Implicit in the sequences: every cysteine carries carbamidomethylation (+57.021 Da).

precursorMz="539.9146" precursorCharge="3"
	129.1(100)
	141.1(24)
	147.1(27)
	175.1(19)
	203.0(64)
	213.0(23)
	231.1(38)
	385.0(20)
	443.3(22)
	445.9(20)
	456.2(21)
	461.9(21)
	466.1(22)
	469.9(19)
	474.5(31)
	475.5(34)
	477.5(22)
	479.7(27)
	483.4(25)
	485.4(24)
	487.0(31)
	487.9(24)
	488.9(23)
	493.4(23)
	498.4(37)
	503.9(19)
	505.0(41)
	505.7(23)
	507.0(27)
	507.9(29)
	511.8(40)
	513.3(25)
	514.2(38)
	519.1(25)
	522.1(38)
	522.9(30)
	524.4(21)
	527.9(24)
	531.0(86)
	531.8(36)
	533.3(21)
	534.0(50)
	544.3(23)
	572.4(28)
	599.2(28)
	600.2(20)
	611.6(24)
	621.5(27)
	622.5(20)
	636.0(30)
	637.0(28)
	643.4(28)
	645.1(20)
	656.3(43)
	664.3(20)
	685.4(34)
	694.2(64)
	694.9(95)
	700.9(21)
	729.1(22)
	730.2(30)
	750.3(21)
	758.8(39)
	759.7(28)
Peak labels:
y8^2: 493.4
y10^2: 572.4
y12^2: 694.2
y13^2: 758.8
b2: 231.1
b2-18: 213.0
b5-18: 544.3
a2: 203.0
p-18^3: 534.0
Likeliest peptide: TEDESAKKEEDTHV
Conf.: near certain
Close rivals: -
Elemental formula: C65H104N18O30 | Mass error: +3.3 ppm | Backbone bonds with an ion: 4 of 13 | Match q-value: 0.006 | From protein: CSC1-like protein ERD4 (A0A913XBP6) | Taxon: Exaiptasia diaphana | Neutral mass: 1616.722 Da

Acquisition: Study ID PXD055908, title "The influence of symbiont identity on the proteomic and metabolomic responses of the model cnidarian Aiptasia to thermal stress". The sample material stems from Exaiptasia diaphana. Conditions of this sample: material: host tissue fraction (symbionts removed). Proteolysis: trypsin. Data were collected with HCD fragmentation on Orbitrap Fusion Lumos. Low-resolution MS/MS; allow 0.5 m/z on fragment masses.